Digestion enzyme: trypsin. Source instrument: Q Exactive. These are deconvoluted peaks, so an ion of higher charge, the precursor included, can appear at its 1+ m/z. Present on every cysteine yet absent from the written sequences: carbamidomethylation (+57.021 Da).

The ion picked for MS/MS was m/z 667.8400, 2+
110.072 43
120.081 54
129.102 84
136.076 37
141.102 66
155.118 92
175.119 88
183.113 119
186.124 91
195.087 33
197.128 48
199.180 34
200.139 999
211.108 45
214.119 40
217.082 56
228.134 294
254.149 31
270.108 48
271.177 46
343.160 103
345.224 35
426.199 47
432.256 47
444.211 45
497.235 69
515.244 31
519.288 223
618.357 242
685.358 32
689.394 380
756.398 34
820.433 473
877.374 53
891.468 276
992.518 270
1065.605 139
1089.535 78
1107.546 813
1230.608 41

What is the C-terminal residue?
R (arginine).

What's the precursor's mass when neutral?
Subtract 1.00728 from the m/z and multiply the result by 2: 1333.665 Da.

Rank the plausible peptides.
* NIDTAMAVSSGLR | 99%

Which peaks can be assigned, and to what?
175.119: y1, 345.224: y3, 432.256: y4, 519.288: y5, 618.357: y6, 689.394: y7, 820.433: y8, 891.468: y9, 992.518: y10, 1107.546: y11, 228.134: b2, 343.160: b3, 444.211: b4, 515.244: b5, 271.177: y2-NH3, 1089.535: y11-H2O, 211.108: b2-NH3, 426.199: b4-H2O, 497.235: b5-H2O, 200.139: a2, 217.082: int(DT)

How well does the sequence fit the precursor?
The calculated m/z is 667.8403, so the error is -0.4 ppm.

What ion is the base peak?
The ion a2 accounts for m/z 200.139: the first 2 residues (NI), charge 1+, minus CO.

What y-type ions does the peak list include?
y1, y3, y4, y5, y6, y7, y8, y9, y10 and y11.